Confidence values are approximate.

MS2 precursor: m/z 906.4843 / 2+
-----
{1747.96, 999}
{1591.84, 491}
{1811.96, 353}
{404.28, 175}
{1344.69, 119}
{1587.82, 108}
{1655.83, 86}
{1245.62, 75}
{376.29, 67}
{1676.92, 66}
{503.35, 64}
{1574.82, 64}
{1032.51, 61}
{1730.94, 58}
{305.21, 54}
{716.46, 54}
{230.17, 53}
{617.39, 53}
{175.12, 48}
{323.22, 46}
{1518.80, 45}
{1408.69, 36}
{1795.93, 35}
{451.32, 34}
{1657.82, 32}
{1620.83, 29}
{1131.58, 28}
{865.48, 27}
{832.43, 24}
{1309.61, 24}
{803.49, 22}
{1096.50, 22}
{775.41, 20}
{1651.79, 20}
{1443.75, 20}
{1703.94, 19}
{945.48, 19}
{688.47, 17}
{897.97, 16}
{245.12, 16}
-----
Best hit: (+304.21)-VVNVSSM(+15.99)NGASALSR, 0.99
Molecular formula: C68[13C]7H131N21[15N]2O26S
Precursor mass error: +0.5 ppm
Intensity explained: 38%
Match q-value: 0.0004
Protein: carbonyl reductase (NADPH) (LOC103066276, A0A9F2N6T7)
Location: 134-148
Neutral mass: 1810.954 Da
Residues the ladder does not order: S6-M7, N8-S14
Peaks accounted for:
1811.96	parent
404.28	b1
1344.69	y14-CH4SO
1245.62	y13-CH4SO
376.29	a1
503.35	b2
1032.51	y11-CH4SO
305.21	cleaved tag
716.46	b4
617.39	b3
175.12	y1
1408.69	y14
1620.83	b14-NH3
1131.58	y12-CH4SO
1309.61	y13
803.49	b5
1096.50	y11
775.41	y8
945.48	y10-CH4SO
688.47	a4
897.97	parent-NH3^2
245.12	y2-NH3

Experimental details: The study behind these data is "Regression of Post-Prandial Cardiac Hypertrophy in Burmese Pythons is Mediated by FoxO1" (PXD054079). Organism: Python bivittatus. Conditions of this sample: material: heart ventricle tissue; mixed: pooled feeding timepoints (TMT multiplex). Protein digestion was performed with trypsin. Instrument = Q Exactive HF-X. Fragment peaks have been charge-reduced to 1+ wherever their charge could be determined.